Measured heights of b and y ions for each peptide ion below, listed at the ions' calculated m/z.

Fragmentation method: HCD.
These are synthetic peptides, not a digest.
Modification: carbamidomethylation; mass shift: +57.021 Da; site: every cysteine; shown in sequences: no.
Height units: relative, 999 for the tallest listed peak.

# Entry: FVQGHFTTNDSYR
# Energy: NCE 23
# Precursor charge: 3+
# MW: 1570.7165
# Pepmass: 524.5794
247.144;220 "b2"
327.646;20 "y5 2+"
358.679;10 "b6 2+"
375.203;30 "b3"
378.170;20 "y6 2+"
409.203;20 "b7 2+"
425.214;60 "y3"
516.749;10 "b9 2+"
540.241;60 "y4"
569.283;20 "b5"
570.757;80 "y9 2+"
574.262;20 "b10 2+"
599.268;190 "y10 2+"
654.284;390 "y5"
663.297;999 "y11 2+"
712.831;220 "y12 2+"
755.332;50 "y6"
817.399;20 "b7"
856.380;40 "y7"
918.447;10 "b8"
1003.448;30 "y8"
//

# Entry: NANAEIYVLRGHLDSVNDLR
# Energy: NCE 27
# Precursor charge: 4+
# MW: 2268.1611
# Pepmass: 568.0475
175.119;54 "y1"
186.087;763 "b2"
288.203;999 "y2"
300.130;75 "b3"
371.167;43 "b4"
403.230;32 "y3"
498.611;54 "y13 3+"
517.273;226 "y4"
534.775;21 "y9 2+"
552.965;269 "y14 3+"
563.286;75 "y10 2+"
590.660;398 "y15 3+"
616.341;43 "y5"
633.674;226 "y16 3+"
641.337;86 "y11 2+"
657.353;644 "y17 3+"
669.849;21 "b12 2+"
695.368;795 "y18 3+"
697.879;204 "y12 2+"
699.024;107 "b19 3+"
703.373;258 "y6"
719.047;226 "y19 3+"
726.391;21 "b13 2+"
747.413;322 "y13 2+"
818.400;258 "y7"
828.944;978 "y14 2+"
876.955;21 "b16 2+"
885.487;516 "y15 2+"
931.484;97 "y8"
950.008;365 "y16 2+"
985.526;75 "y17 2+"
//

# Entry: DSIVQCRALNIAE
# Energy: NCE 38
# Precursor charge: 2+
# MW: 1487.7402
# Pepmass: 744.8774
148.060;870 "y1"
203.066;387 "b2"
219.098;758 "y2"
316.150;677 "b3"
332.182;48 "y3"
415.219;177 "b4"
430.208;81 "b7 2+"
465.727;64 "b8 2+"
543.277;48 "b5"
579.290;16 "b10 2+"
587.306;64 "y10 2+"
703.308;32 "b6"
786.447;97 "y7"
859.409;274 "b7"
930.446;354 "b8"
946.477;306 "y8"
1043.530;354 "b9"
1074.536;403 "y9"
1157.573;999 "b10"
1173.604;338 "y10"
1270.657;32 "b11"
//